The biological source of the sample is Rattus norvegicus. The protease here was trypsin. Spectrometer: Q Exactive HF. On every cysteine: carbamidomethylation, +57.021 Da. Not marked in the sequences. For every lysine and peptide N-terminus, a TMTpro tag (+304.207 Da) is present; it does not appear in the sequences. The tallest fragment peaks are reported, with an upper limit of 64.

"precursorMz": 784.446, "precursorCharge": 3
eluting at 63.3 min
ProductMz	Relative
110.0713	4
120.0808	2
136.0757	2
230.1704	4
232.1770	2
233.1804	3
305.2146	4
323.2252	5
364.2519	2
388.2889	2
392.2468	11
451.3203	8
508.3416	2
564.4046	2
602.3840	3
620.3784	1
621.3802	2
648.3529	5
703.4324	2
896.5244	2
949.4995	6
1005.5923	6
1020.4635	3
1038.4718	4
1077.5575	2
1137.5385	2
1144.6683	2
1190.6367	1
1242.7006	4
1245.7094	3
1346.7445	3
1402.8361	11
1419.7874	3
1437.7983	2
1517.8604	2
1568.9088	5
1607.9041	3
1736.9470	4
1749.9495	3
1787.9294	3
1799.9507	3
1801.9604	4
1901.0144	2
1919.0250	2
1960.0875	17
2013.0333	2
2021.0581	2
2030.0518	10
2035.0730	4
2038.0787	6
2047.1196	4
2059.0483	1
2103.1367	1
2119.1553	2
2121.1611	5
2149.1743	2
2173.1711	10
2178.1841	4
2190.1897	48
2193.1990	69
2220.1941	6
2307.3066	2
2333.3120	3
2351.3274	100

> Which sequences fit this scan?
{"SPLTMDQIRPNTELK": 0.99}

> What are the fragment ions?
intact tag: 305.2146
a1: 364.2519
b1: 392.2468
y1: 451.3203
y2: 564.4046
b3: 602.3840
b4: 703.4324
b6: 949.4995
y6: 1005.5923
b7: 1077.5575
y7-NH3: 1144.6683
b8: 1190.6367
b9: 1346.7445
y9: 1402.8361
y10: 1517.8604
y12: 1749.9495
b13: 1787.9294
b14: 1901.0144
y14: 1960.0875
precursor: 2351.3274

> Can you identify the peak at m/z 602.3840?
The signal at m/z 602.3840 corresponds to b3, namely the first 3 residues (SPL), charge 1+.

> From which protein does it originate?
Ubiquitin conjugation factor E4 A (Ube4a, Q6P7A2), residues 1034 to 1048.

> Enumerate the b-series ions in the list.
b1, b3, b4, b6, b7, b8, b9, b13 and b14.